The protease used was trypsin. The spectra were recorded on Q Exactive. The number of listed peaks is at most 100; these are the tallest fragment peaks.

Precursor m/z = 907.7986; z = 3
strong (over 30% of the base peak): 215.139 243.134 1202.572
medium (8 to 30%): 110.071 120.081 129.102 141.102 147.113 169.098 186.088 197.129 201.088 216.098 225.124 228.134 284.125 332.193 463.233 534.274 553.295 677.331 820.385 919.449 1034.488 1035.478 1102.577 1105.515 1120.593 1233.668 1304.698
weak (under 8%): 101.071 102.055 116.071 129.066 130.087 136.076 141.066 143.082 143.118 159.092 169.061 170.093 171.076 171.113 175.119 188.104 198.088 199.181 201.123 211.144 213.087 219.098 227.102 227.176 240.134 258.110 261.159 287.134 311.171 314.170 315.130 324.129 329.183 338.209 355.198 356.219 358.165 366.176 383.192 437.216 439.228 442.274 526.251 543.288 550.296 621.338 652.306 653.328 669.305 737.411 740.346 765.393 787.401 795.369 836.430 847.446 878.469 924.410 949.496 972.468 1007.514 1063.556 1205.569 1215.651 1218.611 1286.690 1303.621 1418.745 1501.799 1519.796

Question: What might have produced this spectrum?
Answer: {"ELLNTLADHLLANTPADVE[+14.0157]E[+14.0157]AMGQK": "90%"}

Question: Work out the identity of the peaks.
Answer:
| m/z | ion |
|---|---|
| 1202.57 | y11 |
| 215.14 | a2 |
| 243.13 | b2 |
| 820.39 | y7 |
| 284.13 | PAD internal |
| 534.27 | y5 |
| 216.10 | NT internal |
| 1105.52 | y10 |
| 332.19 | y3 |
| 919.45 | y8 |
| 186.09 | AN internal |
| 129.10 | y1-H2O |
| 1034.49 | y9 |
| 677.33 | y6 |
| 463.23 | y4 |
| 141.10 | PA-CO internal |
| 1233.67 | b11 |
| 110.07 | immonium H |
| 1120.59 | b10 |
| 228.13 | LN internal |
| 553.30 | b5-H2O |
| 169.10 | PA internal |
| 147.11 | y1 |
| 1102.58 | b10-H2O |
| 1304.70 | b12 |
| 225.12 | b2-H2O |
| 102.06 | a1 |
| 1215.65 | b11-H2O |
| 1007.51 | b9 |
| 437.22 | LADH internal |
| 1519.80 | b14 |
| 383.19 | PADV internal |
| 130.09 | y1-NH3 |
| 287.13 | ANT internal |
| 1286.69 | b12-H2O |
| 329.18 | LNT internal |
| 1418.75 | b13 |
| 324.13 | ADH internal |
| 1303.62 | y12 |
| 338.21 | b3-H2O |
| 188.10 | NT-CO internal |
| 227.18 | LL internal |
| 356.22 | b3 |
| 311.17 | LNT-H2O internal |
| 101.07 | immonium Q |
| 1501.80 | b14-H2O |
| 526.25 | PADVE[+14.0157] internal |
| 366.18 | DHL internal |
| 198.09 | NT-H2O internal |
| 669.31 | PADVE[+14.0157]E[+14.0157] internal |
| 199.18 | LL-CO internal |
| 737.41 | b7-H2O |
| 652.31 | y12²⁺ |